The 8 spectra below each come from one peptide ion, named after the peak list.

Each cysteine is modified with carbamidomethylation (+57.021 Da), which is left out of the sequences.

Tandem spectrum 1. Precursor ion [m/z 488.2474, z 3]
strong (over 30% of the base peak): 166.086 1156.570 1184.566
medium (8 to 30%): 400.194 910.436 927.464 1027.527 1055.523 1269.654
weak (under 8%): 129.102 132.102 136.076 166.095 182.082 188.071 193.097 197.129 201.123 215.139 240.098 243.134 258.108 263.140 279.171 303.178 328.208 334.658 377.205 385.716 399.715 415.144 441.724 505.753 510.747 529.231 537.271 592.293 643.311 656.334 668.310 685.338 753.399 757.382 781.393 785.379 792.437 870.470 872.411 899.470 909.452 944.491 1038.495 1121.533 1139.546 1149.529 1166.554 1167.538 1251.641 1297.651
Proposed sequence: GARDERIEQELF (0.99)
Precursor error: -0.6 ppm
Backbone bonds with an ion: 8 of 11
Organism: Caenorhabditis elegans
Measured neutral mass: 1461.720 Da
Residues the ladder does not order: G1-D4
Peaks accounted for: 166.09 = y1 | 279.17 = y2 | 400.19 = b4 | 529.23 = b5 | 685.34 = b6 | 399.72 = b7 2+ | 927.46 = b8 | 1055.52 = b9 | 1184.57 = b10 | 1297.65 = b11 | 668.31 = b6-NH3 | 334.66 = b6-NH3 2+ | 781.39 = b7-NH3 | 909.45 = b8-H2O | 910.44 = b8-NH3 | 1038.50 = b9-NH3 | 1166.55 = b10-H2O | 1167.54 = b10-NH3 | 899.47 = a8 | 1027.53 = a9 | 1156.57 = a10 | 1269.65 = a11 | 215.14 = int. IE-CO | 240.10 = int. EQ-H2O | 243.13 = int. IE | 258.11 = int. EQ

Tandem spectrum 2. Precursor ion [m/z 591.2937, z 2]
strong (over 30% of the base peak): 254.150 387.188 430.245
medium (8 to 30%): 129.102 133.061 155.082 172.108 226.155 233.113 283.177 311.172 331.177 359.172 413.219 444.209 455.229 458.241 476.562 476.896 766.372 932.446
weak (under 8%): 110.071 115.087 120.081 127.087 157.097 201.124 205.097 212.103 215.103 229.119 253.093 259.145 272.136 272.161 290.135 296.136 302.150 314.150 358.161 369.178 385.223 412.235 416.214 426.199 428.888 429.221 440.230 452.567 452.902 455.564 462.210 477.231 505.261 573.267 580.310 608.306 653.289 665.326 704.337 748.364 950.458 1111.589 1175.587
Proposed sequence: LDEIHGTPSVN (0.90)
Precursor error: +0.4 ppm
Backbone bonds with an ion: 7 of 10
Organism: Caenorhabditis elegans
Measured neutral mass: 1180.573 Da
Residues the ladder does not order: L1-D2, I4-H5, P8-S9
Peaks accounted for: 133.06 = y1 | 416.21 = y4 | 229.12 = b2 | 358.16 = b3 | 608.31 = b5 | 665.33 = b6 | 766.37 = b7 | 950.46 = b9 | 215.10 = y2-NH3 | 748.36 = b7-H2O | 932.45 = b9-H2O | 201.12 = a2 | 580.31 = a5 | 110.07 = Imm-H

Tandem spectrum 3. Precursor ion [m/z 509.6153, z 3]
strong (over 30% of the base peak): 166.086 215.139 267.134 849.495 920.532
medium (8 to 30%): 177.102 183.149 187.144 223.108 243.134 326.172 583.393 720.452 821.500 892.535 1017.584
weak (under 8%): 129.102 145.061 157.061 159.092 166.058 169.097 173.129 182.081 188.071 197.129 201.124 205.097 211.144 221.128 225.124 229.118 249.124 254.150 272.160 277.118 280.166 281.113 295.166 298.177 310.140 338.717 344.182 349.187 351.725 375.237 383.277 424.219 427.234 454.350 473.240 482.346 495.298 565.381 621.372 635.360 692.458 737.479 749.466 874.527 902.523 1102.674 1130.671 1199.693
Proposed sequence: RLIVTHEAPISSGF (0.99)
Precursor error: -0.8 ppm
Backbone bonds with an ion: 11 of 13
Organism: Caenorhabditis elegans
Measured neutral mass: 1525.824 Da
Residues the ladder does not order: R1-I3
Peaks accounted for: 166.09 = y1 | 223.11 = y2 | 310.14 = y3 | 383.28 = b3 | 482.35 = b4 | 583.39 = b5 | 720.45 = b6 | 849.50 = b7 | 920.53 = b8 | 1017.58 = b9 | 1130.67 = b10 | 205.10 = y2-H2O | 565.38 = b5-H2O | 351.73 = b6-H2O 2+ | 902.52 = b8-H2O | 1199.69 = b11-H2O | 454.35 = a4 | 692.46 = a6 | 821.50 = a7 | 892.54 = a8 | 1102.67 = a10 | 145.06 = int. SG | 169.10 = int. AP | 173.13 = int. VT-CO | 183.15 = int. PI-CO | 201.12 = int. VT | 211.14 = int. PI | 280.17 = int. PIS-H2O | 298.18 = int. PIS

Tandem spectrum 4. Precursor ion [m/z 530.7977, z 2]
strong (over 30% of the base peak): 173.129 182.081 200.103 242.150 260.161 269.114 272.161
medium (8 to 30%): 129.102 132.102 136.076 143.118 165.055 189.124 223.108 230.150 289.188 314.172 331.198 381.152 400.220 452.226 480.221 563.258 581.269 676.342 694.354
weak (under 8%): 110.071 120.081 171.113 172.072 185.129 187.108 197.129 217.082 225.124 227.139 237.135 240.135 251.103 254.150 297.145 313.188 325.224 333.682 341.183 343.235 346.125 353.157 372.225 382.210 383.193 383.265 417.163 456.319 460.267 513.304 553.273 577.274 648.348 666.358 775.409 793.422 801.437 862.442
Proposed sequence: TKIISEEAGL (0.90)
Precursor error: -0.3 ppm
Backbone bonds with an ion: 6 of 9
Organism: Caenorhabditis elegans
Measured neutral mass: 1059.581 Da
Residues the ladder does not order: T1-K2, S5-E7
Peaks accounted for: 132.10 = y1 | 189.12 = y2 | 260.16 = y3 | 230.15 = b2 | 343.24 = b3 | 456.32 = b4 | 801.44 = b7 | 171.11 = y2-H2O | 242.15 = y3-H2O | 325.22 = b3-H2O

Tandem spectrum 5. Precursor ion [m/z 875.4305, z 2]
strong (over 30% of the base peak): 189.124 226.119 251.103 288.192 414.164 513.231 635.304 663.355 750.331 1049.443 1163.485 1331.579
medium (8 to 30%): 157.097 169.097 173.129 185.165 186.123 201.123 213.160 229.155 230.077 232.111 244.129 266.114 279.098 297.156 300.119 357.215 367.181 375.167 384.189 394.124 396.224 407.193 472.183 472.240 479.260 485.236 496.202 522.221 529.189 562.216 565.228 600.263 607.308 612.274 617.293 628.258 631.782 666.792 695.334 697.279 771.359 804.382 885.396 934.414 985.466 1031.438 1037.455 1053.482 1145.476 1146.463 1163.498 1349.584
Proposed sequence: DYDKIDPSDNVSIVGL (0.99)
Precursor error: -0.2 ppm
Backbone bonds with an ion: 12 of 15
Organism: Caenorhabditis elegans
Measured neutral mass: 1748.846 Da
Residues the ladder does not order: D1-Y2, P7-S8, G15-L16
Peaks accounted for: 189.12 = y2 | 288.19 = y3 | 279.10 = b2 | 394.12 = b3 | 522.22 = b4 | 635.30 = b5 | 750.33 = b6 | 934.41 = b8 | 1049.44 = b9 | 1163.49 = b10 | 631.78 = b11 2+ | 1349.58 = b12 | 617.29 = b5-H2O | 1031.44 = b9-H2O | 1145.48 = b10-H2O | 1146.46 = b10-NH3 | 1331.58 = b12-H2O | 251.10 = a2 | 607.31 = a5 | 157.10 = int. VG | 173.13 = int. SI-CO | 185.17 = int. IV-CO | 201.12 = int. SI | 213.16 = int. IV | 230.08 = int. DN | 244.13 = int. DK | 300.12 = int. DPS | 357.22 = int. DKI | 407.19 = int. YDK | 414.16 = int. PSDN | 472.24 = int. DKID | 513.23 = int. PSDNV | 600.26 = int. PSDNVS

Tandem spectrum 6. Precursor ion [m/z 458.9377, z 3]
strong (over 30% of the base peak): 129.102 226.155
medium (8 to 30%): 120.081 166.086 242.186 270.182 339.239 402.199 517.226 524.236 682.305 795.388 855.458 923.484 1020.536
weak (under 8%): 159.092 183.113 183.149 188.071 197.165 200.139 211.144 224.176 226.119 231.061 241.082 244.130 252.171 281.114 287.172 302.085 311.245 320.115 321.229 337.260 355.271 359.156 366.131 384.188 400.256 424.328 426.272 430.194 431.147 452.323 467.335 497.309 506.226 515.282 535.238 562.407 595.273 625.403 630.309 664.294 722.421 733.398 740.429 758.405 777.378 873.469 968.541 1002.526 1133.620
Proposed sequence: IKLPKISAKDDF (0.98)
Precursor error: -0.4 ppm
Backbone bonds with an ion: 9 of 11
Organism: Caenorhabditis elegans
Measured neutral mass: 1373.791 Da
Residues the ladder does not order: I1-K2, K9-D10
Peaks accounted for: 166.09 = y1 | 281.11 = y2 | 524.24 = y4 | 595.27 = y5 | 682.31 = y6 | 795.39 = y7 | 923.48 = y8 | 1020.54 = y9 | 1133.62 = y10 | 242.19 = b2 | 355.27 = b3 | 452.32 = b4 | 506.23 = y4-H2O | 664.29 = y6-H2O | 777.38 = y7-H2O | 1002.53 = y9-H2O | 224.18 = b2-H2O | 337.26 = b3-H2O | 562.41 = b5-H2O | 424.33 = a4 | 287.17 = int. SAK | 339.24 = int. KLP | 359.16 = int. KDD | 400.26 = int. KISA | 402.20 = int. SAKD | 426.27 = int. PKIS | 430.19 = int. AKDD | 467.34 = int. KLPK | 497.31 = int. PKISA | 625.40 = int. PKISAK | 120.08 = Imm-F

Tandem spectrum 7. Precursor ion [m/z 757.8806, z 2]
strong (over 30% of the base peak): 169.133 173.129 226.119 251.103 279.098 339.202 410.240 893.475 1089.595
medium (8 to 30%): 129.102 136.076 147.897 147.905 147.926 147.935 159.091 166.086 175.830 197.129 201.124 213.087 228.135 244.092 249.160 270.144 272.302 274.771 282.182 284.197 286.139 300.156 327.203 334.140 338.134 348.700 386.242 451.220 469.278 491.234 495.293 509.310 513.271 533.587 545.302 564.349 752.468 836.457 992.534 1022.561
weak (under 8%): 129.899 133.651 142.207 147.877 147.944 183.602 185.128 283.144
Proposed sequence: DYFPVGSKIGLTW(+31.99) (0.90)
Precursor error: +0.9 ppm
Backbone bonds with an ion: 7 of 12
Organism: Caenorhabditis elegans
Measured neutral mass: 1513.747 Da
Residues the ladder does not order: D1-Y2, S7-G10, T12-W13
Peaks accounted for: 338.13 = y2 | 451.22 = y3 | 836.46 = y7 | 893.48 = y8 | 992.53 = y9 | 1089.60 = y10 | 545.30 = y10 2+ | 279.10 = b2 | 251.10 = a2 | 284.20 = int. IGL | 386.24 = int. GSKI | 469.28 = int. PVGSK | 136.08 = Imm-Y | 159.09 = Imm-W

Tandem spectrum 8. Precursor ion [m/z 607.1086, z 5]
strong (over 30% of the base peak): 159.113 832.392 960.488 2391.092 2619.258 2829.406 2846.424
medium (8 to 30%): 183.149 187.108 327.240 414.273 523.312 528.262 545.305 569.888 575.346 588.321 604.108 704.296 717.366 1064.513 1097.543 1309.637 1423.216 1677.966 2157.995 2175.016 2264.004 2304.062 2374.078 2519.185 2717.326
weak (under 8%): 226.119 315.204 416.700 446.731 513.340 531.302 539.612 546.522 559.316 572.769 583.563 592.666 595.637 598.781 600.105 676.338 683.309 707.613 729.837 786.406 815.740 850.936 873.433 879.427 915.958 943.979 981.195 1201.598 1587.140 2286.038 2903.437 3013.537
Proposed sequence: SVKVVKSEGSGREGGGGEENKKDEGGRGGGK (0.90)
Precursor error: -0.4 ppm
Backbone bonds with an ion: 14 of 30
Organism: Caenorhabditis elegans
Measured neutral mass: 3030.507 Da
Residues the ladder does not order: S1-V2, G9-G17, E19-K21, G26-K31
Peaks accounted for: 531.30 = y6 | 588.32 = y7 | 717.37 = y8 | 832.39 = y9 | 416.70 = y9 2+ | 960.49 = y10 | 2175.02 = y23 | 2304.06 = y24 | 2391.09 = y25 | 2519.19 = y26 | 1309.64 = y27 2+ | 2717.33 = y28 | 1423.22 = y29 2+ | 569.89 = y29 5+ | 187.11 = b2 | 315.20 = b3 | 414.27 = b4 | 513.34 = b5 | 786.41 = b17 2+ | 850.94 = b18 2+ | 2158.00 = y23-NH3 | 2286.04 = y24-H2O | 2374.08 = y25-NH3 | 159.11 = a2 | 327.24 = int. VKV

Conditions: The sample material stems from Caenorhabditis elegans. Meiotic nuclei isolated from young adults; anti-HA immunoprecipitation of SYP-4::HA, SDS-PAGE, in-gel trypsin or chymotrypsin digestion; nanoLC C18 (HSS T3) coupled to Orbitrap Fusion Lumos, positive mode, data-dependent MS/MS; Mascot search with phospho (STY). Cleavage enzyme: chymotrypsin.